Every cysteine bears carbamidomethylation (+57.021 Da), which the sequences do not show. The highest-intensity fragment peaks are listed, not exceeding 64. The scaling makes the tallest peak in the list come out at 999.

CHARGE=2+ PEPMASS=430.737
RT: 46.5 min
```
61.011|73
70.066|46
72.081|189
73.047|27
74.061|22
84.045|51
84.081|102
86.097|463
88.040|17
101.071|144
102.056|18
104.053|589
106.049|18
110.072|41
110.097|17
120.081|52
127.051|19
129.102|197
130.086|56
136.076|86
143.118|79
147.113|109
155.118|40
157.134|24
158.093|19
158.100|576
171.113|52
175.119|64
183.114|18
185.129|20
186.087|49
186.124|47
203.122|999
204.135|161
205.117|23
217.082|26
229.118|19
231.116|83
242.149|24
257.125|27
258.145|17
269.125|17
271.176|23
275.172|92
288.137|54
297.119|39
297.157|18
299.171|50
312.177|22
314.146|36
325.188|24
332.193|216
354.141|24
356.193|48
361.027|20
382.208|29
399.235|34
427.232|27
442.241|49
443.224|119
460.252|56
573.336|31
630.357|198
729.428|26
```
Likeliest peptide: MVGLQGAGK 99%
Chemical formula: C36H65N11O11S
Share of listed intensity explained: 74%
Bonds covered: 8 of 8
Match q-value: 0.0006
Cleavage: one end was not made by the enzyme
Residues the ladder does not order: none
Annotated peaks: immonium V (72.081) | immonium Q-NH3 (84.045) | immonium K-NH3 (84.081) | immonium L/I (86.097) | immonium Q (101.071) | immonium M (104.053) | y1-H2O+ (129.102) | y1-NH3+ (130.086) | internal-GL-CO (143.118) | y1+ (147.113) | internal-QG-CO (158.093) | internal-GL (171.113) | internal-QG (186.087) | y2-H2O+ (186.124) | a2+ (203.122) | y2+ (204.135) | b2+ (231.116) | internal-LQ (242.149) | internal-QGA (257.125) | y3-NH3+ (258.145) | y3+ (275.172) | b3+ (288.137) | internal-GLQ (299.171) | internal-QGAG (314.146) | y4+ (332.193) | internal-GLQG (356.193) | y5-NH3+ (443.224) | y5+ (460.252) | y6+ (573.336) | y7+ (630.357) | y8+ (729.428)

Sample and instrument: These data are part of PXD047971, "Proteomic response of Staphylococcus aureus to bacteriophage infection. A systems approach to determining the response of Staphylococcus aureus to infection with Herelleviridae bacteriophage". The sample was obtained from Staphylococcus aureus. Experimental condition: strain: SA191REV (sequence type 239); material: cells; medium: LB. enzyme=trypsin. Instrument | Q Exactive HF.